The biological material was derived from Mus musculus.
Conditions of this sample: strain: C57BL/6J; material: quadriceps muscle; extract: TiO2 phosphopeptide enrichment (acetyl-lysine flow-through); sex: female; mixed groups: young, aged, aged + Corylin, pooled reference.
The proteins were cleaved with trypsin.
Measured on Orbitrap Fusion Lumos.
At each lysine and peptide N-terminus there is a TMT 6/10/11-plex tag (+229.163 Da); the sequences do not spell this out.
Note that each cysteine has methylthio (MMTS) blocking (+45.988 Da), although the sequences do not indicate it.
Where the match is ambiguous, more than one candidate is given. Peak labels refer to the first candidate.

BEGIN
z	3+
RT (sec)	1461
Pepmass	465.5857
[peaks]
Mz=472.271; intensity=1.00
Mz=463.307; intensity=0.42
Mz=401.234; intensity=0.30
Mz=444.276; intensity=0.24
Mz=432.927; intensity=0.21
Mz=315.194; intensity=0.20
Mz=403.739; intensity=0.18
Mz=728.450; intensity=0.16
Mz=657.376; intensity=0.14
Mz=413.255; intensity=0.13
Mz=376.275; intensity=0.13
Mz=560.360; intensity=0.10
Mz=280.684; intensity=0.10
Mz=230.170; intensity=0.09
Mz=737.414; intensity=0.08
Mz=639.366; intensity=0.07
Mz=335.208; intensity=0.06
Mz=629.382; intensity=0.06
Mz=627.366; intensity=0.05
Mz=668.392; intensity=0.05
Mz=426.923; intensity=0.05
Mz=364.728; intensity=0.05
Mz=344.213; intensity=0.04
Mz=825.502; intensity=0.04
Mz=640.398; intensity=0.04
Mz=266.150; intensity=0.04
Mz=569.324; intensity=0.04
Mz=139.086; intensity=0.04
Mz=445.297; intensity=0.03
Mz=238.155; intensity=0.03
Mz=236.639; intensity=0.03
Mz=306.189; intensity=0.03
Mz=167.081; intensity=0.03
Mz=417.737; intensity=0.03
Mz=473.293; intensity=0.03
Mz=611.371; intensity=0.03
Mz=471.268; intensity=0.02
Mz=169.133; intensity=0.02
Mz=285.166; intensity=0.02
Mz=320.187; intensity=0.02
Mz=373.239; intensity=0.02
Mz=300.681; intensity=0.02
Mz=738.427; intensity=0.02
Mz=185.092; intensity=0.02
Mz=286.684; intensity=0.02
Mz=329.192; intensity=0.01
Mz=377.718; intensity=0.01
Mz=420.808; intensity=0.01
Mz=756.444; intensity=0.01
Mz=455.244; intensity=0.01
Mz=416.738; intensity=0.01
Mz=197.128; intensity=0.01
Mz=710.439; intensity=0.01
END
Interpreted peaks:
- b3, 472.271
- y2, 463.307
- b2, 401.234
- a3, 444.276
- p-H3PO4+++, 432.927
- y4-H3PO4++, 315.194
- y5-H3PO4, 728.450
- y6-H3PO4++, 413.255
- y1, 376.275
- y3, 560.360
- y3++, 280.684
- tag ion, 230.170
- b6-H3PO4, 737.414
- y4-H3PO4, 629.382
- b5, 668.392
- y5-H3PO4++, 364.728
- b1, 344.213
- y6-H3PO4, 825.502
- a5, 640.398
- b4, 569.324
- y2-H2O, 445.297
- internal PS-H2O, 167.081
- internal PV-CO, 169.133
- a2, 373.239
- internal PS, 185.092
- b3-NH3, 455.244
- internal PV, 197.128
Proposed peptide: NGAPVS[+79.9663]PSK [99%]
Modifications: phosphorylation on S6
Precursor error: -1.4 ppm
Cleavages seen: 8 of 8
Source protein: Myomesin-1 (Myom1, Q62234)
Residues: 426-434
Species: Mus musculus
Stretches of unproven order: none